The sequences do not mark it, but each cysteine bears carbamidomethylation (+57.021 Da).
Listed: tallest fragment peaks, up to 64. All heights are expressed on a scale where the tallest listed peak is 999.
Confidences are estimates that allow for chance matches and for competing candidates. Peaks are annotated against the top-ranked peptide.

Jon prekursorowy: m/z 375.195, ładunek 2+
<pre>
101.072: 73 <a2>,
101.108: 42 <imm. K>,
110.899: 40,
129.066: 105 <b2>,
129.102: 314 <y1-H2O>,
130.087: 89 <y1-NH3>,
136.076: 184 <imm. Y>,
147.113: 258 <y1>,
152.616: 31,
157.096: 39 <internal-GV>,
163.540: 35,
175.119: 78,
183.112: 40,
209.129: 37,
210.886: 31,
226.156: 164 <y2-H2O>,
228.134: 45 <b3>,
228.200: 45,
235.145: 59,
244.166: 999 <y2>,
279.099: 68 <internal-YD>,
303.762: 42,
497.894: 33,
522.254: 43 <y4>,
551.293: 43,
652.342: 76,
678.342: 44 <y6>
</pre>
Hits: {"AGVYDPK": 0.99}
Monoisotopic mass: 748.3756 Da; Share of listed intensity explained: 81%; Bonds covered: 5 of 6; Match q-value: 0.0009; Taxon: Drosophila melanogaster; Stretches of unproven order: Y4-D5

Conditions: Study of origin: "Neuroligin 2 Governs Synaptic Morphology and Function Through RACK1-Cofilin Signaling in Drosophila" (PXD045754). This sample is of Drosophila melanogaster origin. The study asks how Drosophila Neuroligin 2 (DNlg2) controls F-actin assembly at the neuromuscular junction. Mass spectrometry was used to find DNlg2-interacting proteins. One experiment used GFP-Trap pull-down of EGFP-tagged DNlg2 against a GFP-only control. The other used GST pull-downs of the extracellular and intracellular DNlg2 fragments incubated with adult fly head lysate. Sample conditions: extract: affinity pull-down. Protein cleavage by trypsin. Acquired on Q Exactive with HCD.